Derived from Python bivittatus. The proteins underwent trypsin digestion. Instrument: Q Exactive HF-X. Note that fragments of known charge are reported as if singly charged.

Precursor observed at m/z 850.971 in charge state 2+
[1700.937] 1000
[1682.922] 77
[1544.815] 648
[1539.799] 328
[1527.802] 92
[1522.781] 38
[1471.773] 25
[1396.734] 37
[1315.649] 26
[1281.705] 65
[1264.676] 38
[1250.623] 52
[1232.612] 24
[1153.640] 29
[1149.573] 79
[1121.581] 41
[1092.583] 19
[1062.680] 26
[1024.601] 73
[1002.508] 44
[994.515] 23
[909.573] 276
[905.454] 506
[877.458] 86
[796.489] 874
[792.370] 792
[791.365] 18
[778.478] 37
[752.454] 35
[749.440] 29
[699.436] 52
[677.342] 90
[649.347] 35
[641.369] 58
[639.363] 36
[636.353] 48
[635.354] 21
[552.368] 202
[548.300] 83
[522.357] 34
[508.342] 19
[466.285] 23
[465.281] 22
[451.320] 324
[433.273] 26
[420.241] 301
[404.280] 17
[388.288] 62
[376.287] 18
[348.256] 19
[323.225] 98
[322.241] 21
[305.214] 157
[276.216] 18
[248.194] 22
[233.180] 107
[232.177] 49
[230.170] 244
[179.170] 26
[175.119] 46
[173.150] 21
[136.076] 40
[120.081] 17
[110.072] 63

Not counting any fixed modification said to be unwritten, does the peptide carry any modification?
Yes, record a TMTpro tag on the N-terminus and a TMTpro tag on K9.

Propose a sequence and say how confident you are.
[TMTpro]-DQEDLPFTK[TMTpro]
Confidence: confident

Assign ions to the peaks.
1700.937 prec
796.489 y4
792.370 b4
905.454 b5
451.320 y1
420.241 b1
909.573 y5
552.368 y2
305.214 intact tag
677.342 b3
877.458 a5
548.300 b2
1149.573 b7
1024.601 y6
1281.705 y8
1250.623 b8
699.436 y3
1002.508 b6
1121.581 a7
1264.676 y8-NH3
778.478 y4-H2O
649.347 a3
1153.640 y7
1232.612 b8-H2O
120.081 imm. F

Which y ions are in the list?
y1, y2, y3, y4, y5, y6, y7 and y8.